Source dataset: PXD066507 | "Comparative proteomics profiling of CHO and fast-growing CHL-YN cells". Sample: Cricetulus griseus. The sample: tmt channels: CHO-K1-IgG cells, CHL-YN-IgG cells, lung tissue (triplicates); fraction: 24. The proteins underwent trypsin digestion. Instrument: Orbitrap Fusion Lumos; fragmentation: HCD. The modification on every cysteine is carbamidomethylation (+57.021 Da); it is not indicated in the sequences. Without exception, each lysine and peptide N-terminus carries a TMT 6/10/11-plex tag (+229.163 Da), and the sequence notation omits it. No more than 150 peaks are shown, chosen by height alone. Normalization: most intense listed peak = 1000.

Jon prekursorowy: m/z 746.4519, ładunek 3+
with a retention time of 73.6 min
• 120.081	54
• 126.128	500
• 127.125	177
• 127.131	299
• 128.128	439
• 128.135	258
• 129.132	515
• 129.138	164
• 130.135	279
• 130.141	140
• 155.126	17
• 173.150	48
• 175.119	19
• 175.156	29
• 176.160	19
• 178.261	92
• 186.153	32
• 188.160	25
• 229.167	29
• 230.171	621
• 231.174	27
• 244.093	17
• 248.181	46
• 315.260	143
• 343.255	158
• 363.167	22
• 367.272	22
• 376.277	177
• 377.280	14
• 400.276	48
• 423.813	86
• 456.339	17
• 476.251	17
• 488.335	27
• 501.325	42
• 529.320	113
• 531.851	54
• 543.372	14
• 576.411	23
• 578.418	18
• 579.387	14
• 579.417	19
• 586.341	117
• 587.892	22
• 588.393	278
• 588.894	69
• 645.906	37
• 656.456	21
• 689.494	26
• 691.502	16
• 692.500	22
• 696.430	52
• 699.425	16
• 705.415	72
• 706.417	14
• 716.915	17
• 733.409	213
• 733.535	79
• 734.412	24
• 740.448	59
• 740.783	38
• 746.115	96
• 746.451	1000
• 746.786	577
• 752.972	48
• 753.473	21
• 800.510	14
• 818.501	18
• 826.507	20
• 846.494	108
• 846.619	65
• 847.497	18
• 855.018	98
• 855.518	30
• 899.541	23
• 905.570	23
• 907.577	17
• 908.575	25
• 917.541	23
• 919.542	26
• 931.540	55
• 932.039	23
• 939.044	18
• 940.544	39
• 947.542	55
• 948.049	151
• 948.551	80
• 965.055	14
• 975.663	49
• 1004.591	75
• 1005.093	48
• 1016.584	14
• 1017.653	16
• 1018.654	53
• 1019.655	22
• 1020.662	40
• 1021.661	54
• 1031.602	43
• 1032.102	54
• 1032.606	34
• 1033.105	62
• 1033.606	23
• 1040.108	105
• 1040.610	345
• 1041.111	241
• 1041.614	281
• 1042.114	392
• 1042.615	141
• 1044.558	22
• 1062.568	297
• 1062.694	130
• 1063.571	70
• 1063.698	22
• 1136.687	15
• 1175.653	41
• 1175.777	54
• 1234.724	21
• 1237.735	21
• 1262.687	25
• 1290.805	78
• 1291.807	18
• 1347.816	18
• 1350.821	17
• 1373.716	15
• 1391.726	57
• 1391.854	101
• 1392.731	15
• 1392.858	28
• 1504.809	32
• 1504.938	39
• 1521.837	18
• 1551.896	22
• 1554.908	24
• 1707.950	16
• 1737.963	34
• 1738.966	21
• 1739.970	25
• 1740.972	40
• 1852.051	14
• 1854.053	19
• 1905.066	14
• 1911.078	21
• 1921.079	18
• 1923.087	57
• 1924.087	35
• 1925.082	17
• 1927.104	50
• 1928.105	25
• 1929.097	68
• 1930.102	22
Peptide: IGEGFLTDLSELKK (0.99)
PTMs: only the fixed ones
Molecular formula: C94[13C]12H176N19[15N]3O29
Calculated monoisotopic mass: 2236.3287 Da
Precursor mass error: +2.3 ppm
Explained intensity: 71%
Backbone bonds with an ion: 13 of 13
Annotation: [(120.081, "imm. F"), (126.128, "reporter"), (127.125, "reporter"), (127.131, "reporter"), (128.128, "reporter"), (128.135, "reporter"), (129.132, "reporter"), (129.138, "reporter"), (130.135, "reporter"), (130.141, "reporter"), (230.171, "tag ion"), (231.174, "tag ion isotope"), (244.093, "internal-GEG"), (315.260, "a_1+"), (343.255, "b_1+"), (367.272, "y_2++"), (376.277, "y_1+"), (377.280, "y_1+ isotope"), (400.276, "b_2+"), (423.813, "y_3++"), (488.335, "y_4++"), (501.325, "a_3+"), (529.320, "b_3+"), (531.851, "y_5++"), (579.387, "y_6-H2O++"), (586.341, "b_4+"), (588.393, "y_6++"), (588.894, "y_6++ isotope"), (645.906, "y_7++"), (696.430, "y_8++"), (705.415, "a_5+"), (706.417, "a_5+ isotope"), (733.409, "b_5+"), (733.535, "y_2+"), (734.412, "b_5+ isotope"), (740.448, "prec-H2O+++"), (740.783, "prec-H2O+++ isotope"), (746.451, "prec+++"), (746.786, "prec+++ isotope"), (752.972, "y_9++"), (753.473, "y_9++ isotope"), (818.501, "a_6+"), (826.507, "y_10++"), (846.494, "b_6+"), (846.619, "y_3+"), (847.497, "b_6+ isotope"), (855.018, "y_11++"), (855.518, "y_11++ isotope"), (919.542, "y_12++"), (931.540, "b_13++"), (932.039, "b_13++ isotope"), (939.044, "y_13-H2O++"), (947.542, "b_7+"), (948.049, "y_13++"), (948.551, "y_13++ isotope"), (975.663, "y_4+"), (1044.558, "b_8-H2O+"), (1062.568, "b_8+"), (1062.694, "y_5+"), (1063.571, "b_8+ isotope"), (1063.698, "y_5+ isotope"), (1175.653, "b_9+"), (1175.777, "y_6+"), (1262.687, "b_10+"), (1290.805, "y_7+"), (1291.807, "y_7+ isotope"), (1373.716, "b_11-H2O+"), (1391.726, "b_11+"), (1391.854, "y_8+"), (1392.731, "b_11+ isotope"), (1392.858, "y_8+ isotope"), (1504.809, "b_12+"), (1504.938, "y_9+")]